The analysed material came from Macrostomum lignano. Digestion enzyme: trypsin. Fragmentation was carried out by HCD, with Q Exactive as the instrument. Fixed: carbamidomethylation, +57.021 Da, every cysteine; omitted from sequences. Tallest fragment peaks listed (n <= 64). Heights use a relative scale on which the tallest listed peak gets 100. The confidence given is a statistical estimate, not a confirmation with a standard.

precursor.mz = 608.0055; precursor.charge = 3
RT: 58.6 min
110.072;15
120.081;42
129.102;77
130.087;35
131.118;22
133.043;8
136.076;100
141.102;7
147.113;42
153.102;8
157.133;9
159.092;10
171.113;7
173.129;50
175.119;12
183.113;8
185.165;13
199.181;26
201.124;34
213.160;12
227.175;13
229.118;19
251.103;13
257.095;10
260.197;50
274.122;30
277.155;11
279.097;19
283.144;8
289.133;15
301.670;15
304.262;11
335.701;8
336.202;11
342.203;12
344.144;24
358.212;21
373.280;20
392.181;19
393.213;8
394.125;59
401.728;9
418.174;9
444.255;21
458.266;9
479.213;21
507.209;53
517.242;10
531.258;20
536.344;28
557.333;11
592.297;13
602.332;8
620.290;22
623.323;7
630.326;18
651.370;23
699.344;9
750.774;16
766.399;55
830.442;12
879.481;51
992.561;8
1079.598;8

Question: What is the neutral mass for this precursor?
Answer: 1820.995 Da, calculated as (m/z − 1.00728) × 3.

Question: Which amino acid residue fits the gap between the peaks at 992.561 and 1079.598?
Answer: With a residue mass of 87.032, serine (S) matches the gap of 87.037.

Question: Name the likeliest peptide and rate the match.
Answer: ICKEVLSLLDDYLIK (high)

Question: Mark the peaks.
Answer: 129.102 = y(1)-H2O+ | 130.087 = y(1)-NH3+ | 133.043 = C(cam) immonium | 136.076 = Y immonium | 147.113 = y(1)+ | 260.197 = y(2)+ | 274.122 = b(2)+ | 342.203 = int. EVL | 344.144 = int. LDD | 373.280 = y(3)+ | 392.181 = int. DYL | 394.125 = int. DDY | 418.174 = int. CKE | 507.209 = int. LDDY | 517.242 = int. CKEV | 531.258 = b(4)+ | 536.344 = y(4)+ | 602.332 = precursor-NH3+++ | 630.326 = b(5)+ | 651.370 = y(5)+ | 766.399 = y(6)+ | 830.442 = b(7)+ | 879.481 = y(7)+ | 992.561 = y(8)+ | 1079.598 = y(9)+

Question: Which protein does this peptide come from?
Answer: 14_3_3 domain-containing protein (A0A1I8IT57), residues 107 to 121 (shared; other genes: 1).

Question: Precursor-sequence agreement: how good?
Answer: A theoretical m/z of 608.0059 puts the error at -0.6 ppm.

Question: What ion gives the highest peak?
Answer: The peak at m/z 136.076 is Y immonium: the immonium ion of tyrosine.